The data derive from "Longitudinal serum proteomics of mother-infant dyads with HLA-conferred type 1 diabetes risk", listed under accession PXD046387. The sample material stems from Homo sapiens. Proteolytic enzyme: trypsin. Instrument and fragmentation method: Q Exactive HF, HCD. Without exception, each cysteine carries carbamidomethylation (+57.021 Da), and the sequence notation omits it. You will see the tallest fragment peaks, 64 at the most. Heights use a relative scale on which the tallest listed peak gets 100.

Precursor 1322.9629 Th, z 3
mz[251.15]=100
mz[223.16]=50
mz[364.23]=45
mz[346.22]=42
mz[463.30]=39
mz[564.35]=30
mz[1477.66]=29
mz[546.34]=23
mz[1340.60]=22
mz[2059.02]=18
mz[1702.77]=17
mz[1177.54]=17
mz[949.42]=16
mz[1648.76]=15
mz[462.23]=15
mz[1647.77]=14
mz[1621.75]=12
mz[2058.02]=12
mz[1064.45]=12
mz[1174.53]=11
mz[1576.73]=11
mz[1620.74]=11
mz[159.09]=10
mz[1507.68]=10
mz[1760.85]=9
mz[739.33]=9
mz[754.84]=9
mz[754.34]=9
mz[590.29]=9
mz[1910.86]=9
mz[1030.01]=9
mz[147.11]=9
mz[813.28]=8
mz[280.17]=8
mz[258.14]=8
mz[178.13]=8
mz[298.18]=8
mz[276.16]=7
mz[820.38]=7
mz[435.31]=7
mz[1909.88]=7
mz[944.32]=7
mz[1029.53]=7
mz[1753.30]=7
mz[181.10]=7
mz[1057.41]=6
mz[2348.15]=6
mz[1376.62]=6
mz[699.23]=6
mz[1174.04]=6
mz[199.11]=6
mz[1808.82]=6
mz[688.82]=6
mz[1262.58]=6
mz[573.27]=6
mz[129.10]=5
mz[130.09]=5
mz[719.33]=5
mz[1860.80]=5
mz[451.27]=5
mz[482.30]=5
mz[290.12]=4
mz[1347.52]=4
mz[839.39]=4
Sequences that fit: {"HLIVTPSGCGEQ[Ammonia-loss]NMIGMTPTVIAVHYLDETEQWEK": "50%", "HLIVTPSGCGEQN[Ammonia-loss]MIGMTPTVIAVHYLDETEQWEK": "20%", "something unlisted": "30%"}
These differ only in where the modification sits.
Precursor neutral mass: 3965.867 Da
Identified fragments (first sequence): 251.15 b2 | 223.16 a2 | 364.23 b3 | 346.22 b3-H2O | 463.30 b4 | 564.35 b5 | 1477.66 y11 | 546.34 b5-H2O | 1340.60 y10 | 2059.02 y17 isotope | 1177.54 y9 | 949.42 y7 | 1648.76 y13 isotope | 462.23 y3 | 1647.77 y13 | 1621.75 b15 isotope | 2058.02 y17 | 1064.45 y8 | 1576.73 y12 | 1620.74 b15 | 159.09 imm. W | 1507.68 b14 | 1760.85 y14 | 739.33 y11(2+) | 754.84 b14(2+) isotope | 754.34 b14(2+) | 590.29 y4 | 147.11 y1 | 280.17 VTP-H2O internal | 258.14 y2-H2O | 298.18 VTP internal | 276.16 y2 | 820.38 y6 | 435.31 a4 | 181.10 TP-H2O internal | 1376.62 b13 | 199.11 TP internal | 1808.82 b17 | 688.82 b13(2+) | 1262.58 b12 | 573.27 y4-NH3 | 129.10 y1-H2O | 130.09 y1-NH3 | 719.33 y5 | 482.30 PTVIA internal | 290.12 GMT internal | 839.39 b16(2+)